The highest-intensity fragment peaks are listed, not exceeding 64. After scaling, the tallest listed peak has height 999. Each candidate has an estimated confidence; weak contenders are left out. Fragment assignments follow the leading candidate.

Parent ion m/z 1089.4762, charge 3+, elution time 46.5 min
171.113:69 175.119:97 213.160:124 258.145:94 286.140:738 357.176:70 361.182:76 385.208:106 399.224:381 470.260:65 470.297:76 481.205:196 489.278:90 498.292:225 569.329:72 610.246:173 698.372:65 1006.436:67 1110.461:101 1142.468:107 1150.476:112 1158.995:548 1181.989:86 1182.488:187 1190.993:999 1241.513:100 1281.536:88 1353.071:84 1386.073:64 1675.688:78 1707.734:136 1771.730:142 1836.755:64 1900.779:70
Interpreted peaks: {"175.12": "y1 +R", "361.18": "y3 +GE", "489.28": "y4 +K", "1006.44": "y9", "1281.54": "y11 +QM(+15.99)", "1771.73": "y15", "1900.78": "y16 +E", "1142.47": "y20++", "1190.99": "y21++ +P", "1241.51": "y22++ +T", "286.14": "b3 +ADV", "399.22": "b4 +L", "498.29": "b5 +V", "569.33": "b6 +A", "698.37": "b7 +E", "1707.73": "y15-CH4SO", "1110.46": "y20-CH4SO++", "1159.00": "y21-CH4SO++", "1181.99": "y21-H2O++", "1182.49": "y21-NH3++", "258.15": "a3", "470.30": "a5", "171.11": "int VA", "213.16": "int VL", "481.21": "int PPGND", "610.25": "int PPGNDE"}
Interpretation: ADVLVAESTPPGNDEPYTEQM(+15.99)GNC(+57.02)GEKGER
Estimated probability: 99%
Calculated monoisotopic mass: 3265.4140 Da | Intensity explained: 89% | Cleavages seen: 15 of 29

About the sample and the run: The sample under study is from Homo sapiens. Recorded for this sample: clinical group: histologically normal; time: fetal; material: gut; extract: basic reversed-phase peptide fractionation; method: basic reversed-phase fractionation, LTQ Orbitrap Elite; fraction: 22. The fragmentation method was HCD.